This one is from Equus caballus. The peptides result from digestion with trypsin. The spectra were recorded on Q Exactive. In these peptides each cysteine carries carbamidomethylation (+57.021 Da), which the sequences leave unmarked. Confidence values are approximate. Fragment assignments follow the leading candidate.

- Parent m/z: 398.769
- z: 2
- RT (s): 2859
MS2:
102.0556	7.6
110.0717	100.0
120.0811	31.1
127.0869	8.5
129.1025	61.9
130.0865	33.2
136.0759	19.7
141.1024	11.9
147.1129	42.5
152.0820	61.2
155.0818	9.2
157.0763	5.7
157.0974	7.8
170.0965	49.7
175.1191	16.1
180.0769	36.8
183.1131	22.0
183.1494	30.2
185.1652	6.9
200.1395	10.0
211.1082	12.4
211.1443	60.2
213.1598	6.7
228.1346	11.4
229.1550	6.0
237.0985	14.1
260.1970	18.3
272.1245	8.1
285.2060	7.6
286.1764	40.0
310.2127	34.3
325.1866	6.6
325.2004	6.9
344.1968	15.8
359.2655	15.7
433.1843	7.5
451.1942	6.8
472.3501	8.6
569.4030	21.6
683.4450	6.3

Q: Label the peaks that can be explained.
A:
147.1129	y1
260.1970	y2
359.2655	y3
472.3501	y4
569.4030	y5
285.2060	y5^2
683.4450	y6
228.1346	b2
325.1866	b3
129.1025	y1-18
130.0865	y1-17
211.1082	b2-17
200.1395	a2
310.2127	internal PLV

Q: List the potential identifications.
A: INPLVLK
Estimated probability: 0.99

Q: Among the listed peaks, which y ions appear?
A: y1, y2, y3, y4, y5 and y6.